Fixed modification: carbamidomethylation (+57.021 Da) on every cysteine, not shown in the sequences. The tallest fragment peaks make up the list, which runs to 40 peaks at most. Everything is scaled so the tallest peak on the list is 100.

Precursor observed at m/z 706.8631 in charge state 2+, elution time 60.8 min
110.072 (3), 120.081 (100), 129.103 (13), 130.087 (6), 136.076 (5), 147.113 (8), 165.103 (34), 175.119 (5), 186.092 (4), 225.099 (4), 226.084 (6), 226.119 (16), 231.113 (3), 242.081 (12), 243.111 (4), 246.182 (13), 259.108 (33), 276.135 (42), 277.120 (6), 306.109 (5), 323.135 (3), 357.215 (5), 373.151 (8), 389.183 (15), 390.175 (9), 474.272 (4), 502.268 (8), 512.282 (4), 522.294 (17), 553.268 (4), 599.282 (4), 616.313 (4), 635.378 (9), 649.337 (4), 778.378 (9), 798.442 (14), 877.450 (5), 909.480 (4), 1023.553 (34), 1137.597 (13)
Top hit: FQNPQYIFEVK 0.99
Modifications: none
Chemical formula: C68H97N15O18
Calculated mass: 1411.7136 Da
Explained intensity: 81%
Bond coverage: 7 of 10
Protein: Calpain-5 (CAPN5, O15484)
Position in protein: 385-395
Matched peaks:
* 120.081 = imm F
* 129.103 = y1-H2O
* 130.087 = y1-NH3
* 136.076 = imm Y
* 147.113 = y1
* 226.119 = internal PQ
* 243.111 = internal QN
* 246.182 = y2
* 259.108 = b2-NH3
* 276.135 = b2
* 277.120 = internal FE
* 357.215 = y3-H2O
* 373.151 = b3-NH3
* 389.183 = internal PQY
* 390.175 = b3
* 502.268 = internal PQYI
* 512.282 = y8²⁺
* 522.294 = y4
* 553.268 = internal YIFE
* 635.378 = y5
* 649.337 = internal PQYIF
* 778.378 = internal PQYIFE
* 798.442 = y6
* 909.480 = y7-NH3
* 1023.553 = y8
* 1137.597 = y9

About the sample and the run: This sample is of Homo sapiens origin. Fragmentation | HCD.